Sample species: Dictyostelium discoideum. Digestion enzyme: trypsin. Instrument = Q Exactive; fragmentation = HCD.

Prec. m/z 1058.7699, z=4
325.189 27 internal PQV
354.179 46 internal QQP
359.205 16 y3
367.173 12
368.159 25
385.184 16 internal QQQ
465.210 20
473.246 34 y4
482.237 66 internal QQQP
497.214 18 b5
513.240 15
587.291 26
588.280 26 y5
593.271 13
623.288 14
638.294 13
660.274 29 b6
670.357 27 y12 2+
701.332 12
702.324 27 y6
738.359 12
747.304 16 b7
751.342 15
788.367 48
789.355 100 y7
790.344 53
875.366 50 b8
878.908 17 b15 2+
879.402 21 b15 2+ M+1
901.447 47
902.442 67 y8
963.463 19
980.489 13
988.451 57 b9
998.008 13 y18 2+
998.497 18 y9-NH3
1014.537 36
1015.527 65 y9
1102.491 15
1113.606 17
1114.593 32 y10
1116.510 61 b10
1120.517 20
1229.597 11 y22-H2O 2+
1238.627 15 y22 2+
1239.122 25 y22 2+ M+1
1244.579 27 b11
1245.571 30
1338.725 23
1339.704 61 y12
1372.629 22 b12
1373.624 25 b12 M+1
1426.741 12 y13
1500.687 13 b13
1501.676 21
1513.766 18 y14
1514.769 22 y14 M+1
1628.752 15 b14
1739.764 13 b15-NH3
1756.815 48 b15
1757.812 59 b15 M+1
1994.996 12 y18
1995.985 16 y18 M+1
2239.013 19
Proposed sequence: HGSTNYSQLQQQQQQPQQQPQQQSSPQVIISNN[Deamidated]NSPR
Probability: 0.45
Close rivals: HGSTNYSQLQQQQQQPQQQPQQQSSPQVIISN[Deamidated]NNSPR, probability 0.40; HGSTNYSQLQQQQQQPQQQPQQQSSPQVIISNNN[Deamidated]SPR, probability 0.10
Organism: Dictyostelium discoideum